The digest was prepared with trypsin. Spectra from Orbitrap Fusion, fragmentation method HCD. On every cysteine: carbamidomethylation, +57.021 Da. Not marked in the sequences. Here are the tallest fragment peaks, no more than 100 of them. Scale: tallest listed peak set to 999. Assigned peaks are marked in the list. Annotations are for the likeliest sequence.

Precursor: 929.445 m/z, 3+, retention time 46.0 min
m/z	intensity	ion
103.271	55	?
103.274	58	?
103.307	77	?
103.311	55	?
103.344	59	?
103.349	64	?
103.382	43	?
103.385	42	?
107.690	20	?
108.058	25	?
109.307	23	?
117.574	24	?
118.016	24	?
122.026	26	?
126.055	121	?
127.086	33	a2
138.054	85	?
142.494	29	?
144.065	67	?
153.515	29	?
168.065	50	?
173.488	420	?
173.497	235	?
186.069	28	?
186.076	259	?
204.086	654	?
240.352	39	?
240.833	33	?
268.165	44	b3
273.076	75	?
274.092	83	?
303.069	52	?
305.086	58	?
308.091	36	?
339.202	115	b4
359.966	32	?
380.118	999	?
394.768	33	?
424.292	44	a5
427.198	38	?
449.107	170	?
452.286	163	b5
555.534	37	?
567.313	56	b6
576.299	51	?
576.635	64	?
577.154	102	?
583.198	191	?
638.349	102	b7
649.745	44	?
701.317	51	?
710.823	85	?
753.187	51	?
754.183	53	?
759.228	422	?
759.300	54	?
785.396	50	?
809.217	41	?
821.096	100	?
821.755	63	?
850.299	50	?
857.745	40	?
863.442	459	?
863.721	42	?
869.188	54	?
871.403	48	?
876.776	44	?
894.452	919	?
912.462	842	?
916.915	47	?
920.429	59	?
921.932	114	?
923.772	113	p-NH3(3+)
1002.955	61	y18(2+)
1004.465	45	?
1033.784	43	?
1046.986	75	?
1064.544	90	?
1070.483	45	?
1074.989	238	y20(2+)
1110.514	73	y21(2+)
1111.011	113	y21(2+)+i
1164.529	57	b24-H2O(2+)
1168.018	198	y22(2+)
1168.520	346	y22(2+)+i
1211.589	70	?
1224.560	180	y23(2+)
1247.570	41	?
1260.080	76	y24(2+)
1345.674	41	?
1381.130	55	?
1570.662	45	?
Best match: GPLAIDAGSYTGSSGGYNSPHNKNFFK (possible)
Precursor neutral mass: 2785.313 Da